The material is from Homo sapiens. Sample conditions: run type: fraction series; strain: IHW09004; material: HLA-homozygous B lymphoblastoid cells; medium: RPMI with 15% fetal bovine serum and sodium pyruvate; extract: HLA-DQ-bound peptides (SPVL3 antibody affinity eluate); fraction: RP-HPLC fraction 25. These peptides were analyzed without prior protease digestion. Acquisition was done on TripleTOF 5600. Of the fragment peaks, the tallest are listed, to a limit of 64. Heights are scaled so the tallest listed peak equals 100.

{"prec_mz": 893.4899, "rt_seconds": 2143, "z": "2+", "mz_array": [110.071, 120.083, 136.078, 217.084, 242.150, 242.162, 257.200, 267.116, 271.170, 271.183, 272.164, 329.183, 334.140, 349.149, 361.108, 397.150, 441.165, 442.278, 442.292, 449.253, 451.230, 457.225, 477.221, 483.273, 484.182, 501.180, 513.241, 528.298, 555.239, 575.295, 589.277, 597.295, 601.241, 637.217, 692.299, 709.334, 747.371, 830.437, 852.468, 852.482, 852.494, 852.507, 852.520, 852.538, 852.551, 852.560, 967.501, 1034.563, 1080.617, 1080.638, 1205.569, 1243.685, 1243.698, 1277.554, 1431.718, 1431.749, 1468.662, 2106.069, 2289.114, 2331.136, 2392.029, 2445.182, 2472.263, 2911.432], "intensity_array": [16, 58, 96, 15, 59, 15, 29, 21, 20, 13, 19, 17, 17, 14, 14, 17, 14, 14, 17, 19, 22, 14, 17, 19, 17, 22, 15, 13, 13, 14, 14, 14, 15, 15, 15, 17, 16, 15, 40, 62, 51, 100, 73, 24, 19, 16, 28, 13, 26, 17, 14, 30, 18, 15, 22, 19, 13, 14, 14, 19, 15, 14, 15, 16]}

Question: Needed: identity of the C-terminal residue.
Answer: R (arginine).

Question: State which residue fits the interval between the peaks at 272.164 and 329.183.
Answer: That is a gap of 57.019, so it matches glycine (G) (residue mass 57.021).

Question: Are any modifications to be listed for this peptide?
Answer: Modifications to report: none.

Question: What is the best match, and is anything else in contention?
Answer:
#1 LQLSTYLDPALELGPR 99%

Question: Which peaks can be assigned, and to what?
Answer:
- imm(Y), 136.078
- b2, 242.150
- y2, 272.164
- y3, 329.183
- b4, 442.278
- y8, 852.494
- y9, 967.501
- y10, 1080.617
- y11, 1243.685
- y13, 1431.749

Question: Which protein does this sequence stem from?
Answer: V-type proton ATPase subunit S1 (ATP6AP1, Q15904), residues 72 to 87.

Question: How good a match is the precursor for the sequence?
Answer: Computed m/z 893.4909, giving -1.1 ppm error.